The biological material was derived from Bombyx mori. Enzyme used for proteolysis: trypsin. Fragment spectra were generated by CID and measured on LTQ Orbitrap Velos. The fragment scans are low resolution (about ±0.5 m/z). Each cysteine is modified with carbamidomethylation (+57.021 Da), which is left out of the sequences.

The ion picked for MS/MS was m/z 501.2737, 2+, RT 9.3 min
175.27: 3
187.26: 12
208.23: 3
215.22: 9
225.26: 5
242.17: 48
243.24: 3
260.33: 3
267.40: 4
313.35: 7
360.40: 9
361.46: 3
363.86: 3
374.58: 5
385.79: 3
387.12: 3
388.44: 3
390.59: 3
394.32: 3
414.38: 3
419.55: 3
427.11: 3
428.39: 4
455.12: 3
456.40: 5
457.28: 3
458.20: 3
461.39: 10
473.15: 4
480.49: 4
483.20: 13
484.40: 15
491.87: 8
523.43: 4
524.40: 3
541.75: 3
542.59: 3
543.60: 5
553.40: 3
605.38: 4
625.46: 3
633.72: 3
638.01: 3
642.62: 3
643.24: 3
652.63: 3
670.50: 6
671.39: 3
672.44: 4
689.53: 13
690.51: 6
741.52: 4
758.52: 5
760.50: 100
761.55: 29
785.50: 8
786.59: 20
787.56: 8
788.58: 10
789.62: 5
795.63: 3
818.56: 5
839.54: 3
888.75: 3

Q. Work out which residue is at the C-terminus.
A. R, that is, arginine.

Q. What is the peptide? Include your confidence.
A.
1) IQADLTGQR, 99%

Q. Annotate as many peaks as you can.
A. 760.50 y7 | 242.17 b2 | 761.55 y7 isotope | 689.53 y6 | 461.39 y4 | 360.40 y3 | 313.35 b3 | 690.51 y6 isotope | 225.26 b2-NH3 | 523.43 b5-H2O | 428.39 b4 | 672.44 y6-NH3 | 625.46 b6-NH3 | 642.62 b6 | 361.46 y3 isotope | 175.27 y1

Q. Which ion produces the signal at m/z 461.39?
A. You are looking at y4 at m/z 461.39, which corresponds to the last 4 residues (TGQR), charge 1+.